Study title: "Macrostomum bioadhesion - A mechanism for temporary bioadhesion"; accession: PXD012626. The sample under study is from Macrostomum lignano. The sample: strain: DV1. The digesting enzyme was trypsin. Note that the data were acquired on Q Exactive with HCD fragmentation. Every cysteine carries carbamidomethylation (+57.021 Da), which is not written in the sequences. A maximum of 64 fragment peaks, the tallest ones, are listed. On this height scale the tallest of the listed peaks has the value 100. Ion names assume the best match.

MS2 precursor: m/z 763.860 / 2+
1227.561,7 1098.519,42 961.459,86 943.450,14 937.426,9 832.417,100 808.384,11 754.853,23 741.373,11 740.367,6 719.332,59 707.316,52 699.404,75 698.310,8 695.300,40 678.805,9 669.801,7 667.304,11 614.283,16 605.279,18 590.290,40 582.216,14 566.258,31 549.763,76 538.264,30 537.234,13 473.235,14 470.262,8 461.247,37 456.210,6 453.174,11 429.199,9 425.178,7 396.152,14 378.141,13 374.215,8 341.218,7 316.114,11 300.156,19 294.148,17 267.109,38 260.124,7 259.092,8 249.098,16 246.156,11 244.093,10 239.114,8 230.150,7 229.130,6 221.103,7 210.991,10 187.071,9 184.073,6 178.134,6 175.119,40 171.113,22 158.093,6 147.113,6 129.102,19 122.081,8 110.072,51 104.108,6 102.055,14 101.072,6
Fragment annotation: y7 = 832.42; y8 = 961.46; y9++ = 549.76; y6 = 719.33; y12++ = 707.32; Imm-H = 110.07; y9 = 1098.52; y1 = 175.12; y5 = 590.29; b6 = 695.30; internal EH = 267.11; y4 = 461.25; b5 = 566.26; a5 = 538.26; parent-H2O++ = 754.85; b2 = 171.11; b3 = 300.16; y10-H2O++ = 605.28; internal EH-H2O = 249.10; y10++ = 614.28; internal EEH = 396.15; Imm-E = 102.06; y8-H2O = 943.45; internal EEH-H2O = 378.14; internal GEEH = 453.17; internal GEE = 316.11; b7 = 808.38; y2 = 246.16; a6 = 667.30; internal GE = 187.07; b8 = 937.43; y11++ = 678.81; b4 = 429.20; internal EH-CO = 239.11; y3 = 374.22; y12-H2O++ = 698.31; internal EE = 259.09; y11-H2O++ = 669.80; y10 = 1227.56; y1-NH3 = 158.09; Imm-Q = 101.07; y2-NH3 = 229.13
Plausible peptides:
1. IGEEHELEESQAR: 99%
Modified residues: none
Formula: C62H99N19O26
Theoretical neutral mass: 1525.7009 Da
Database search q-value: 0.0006
Order not shown by the fragments: none